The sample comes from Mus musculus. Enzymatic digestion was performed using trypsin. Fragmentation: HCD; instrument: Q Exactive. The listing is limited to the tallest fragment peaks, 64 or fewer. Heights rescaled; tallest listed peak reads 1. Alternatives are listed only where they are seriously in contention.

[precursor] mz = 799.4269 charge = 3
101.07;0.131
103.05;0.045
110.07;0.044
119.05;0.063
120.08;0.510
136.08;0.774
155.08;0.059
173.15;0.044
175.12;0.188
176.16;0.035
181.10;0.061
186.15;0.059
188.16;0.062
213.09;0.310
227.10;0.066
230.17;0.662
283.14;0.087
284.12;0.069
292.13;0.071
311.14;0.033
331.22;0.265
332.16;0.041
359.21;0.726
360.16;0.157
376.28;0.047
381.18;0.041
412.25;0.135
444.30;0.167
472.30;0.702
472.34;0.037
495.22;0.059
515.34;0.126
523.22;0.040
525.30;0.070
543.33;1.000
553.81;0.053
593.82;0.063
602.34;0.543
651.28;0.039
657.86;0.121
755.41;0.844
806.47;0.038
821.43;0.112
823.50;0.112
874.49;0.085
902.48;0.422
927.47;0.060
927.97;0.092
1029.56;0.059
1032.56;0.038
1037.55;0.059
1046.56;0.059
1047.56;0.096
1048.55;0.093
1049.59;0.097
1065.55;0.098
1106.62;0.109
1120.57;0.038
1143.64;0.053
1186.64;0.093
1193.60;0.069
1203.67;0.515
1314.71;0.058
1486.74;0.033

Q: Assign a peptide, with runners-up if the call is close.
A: (+229.16)-ELAPDFYQPGPEYQK(+229.16)R
Confidence: firm, 99%

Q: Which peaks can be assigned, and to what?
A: immonium Q at 101.07; immonium F at 120.08; immonium Y at 136.08; int PG at 155.08; y(1) at 175.12; int PD at 213.09; int PE at 227.10; intact tag at 230.17; int FY-28 at 283.14; int APD at 284.12; int YQ at 292.13; int FY at 311.14; a(1) at 331.22; b(1) at 359.21; int PDF at 360.16; int PGPE at 381.18; y(4)^2 at 412.25; a(2) at 444.30; b(2) at 472.30; a(3) at 515.34; int PDFY at 523.22; y(6)^2 at 525.30; b(3) at 543.33; y(7)^2 at 553.81; y(8)-17^2 at 593.82; y(8)^2 at 602.34; int PDFYQ at 651.28; y(9)-17^2 at 657.86; b(5) at 755.41; y(4)-17 at 806.47; y(11)^2 at 821.43; y(4) at 823.50; a(6) at 874.49; b(6) at 902.48; y(13)^2 at 927.47; y(13)^2+i at 927.97; y(6)-17 at 1032.56; a(7) at 1037.55; y(6) at 1049.59; b(7) at 1065.55; y(7) at 1106.62; y(8)-17 at 1186.64; b(8) at 1193.60; y(8) at 1203.67; y(9)-17 at 1314.71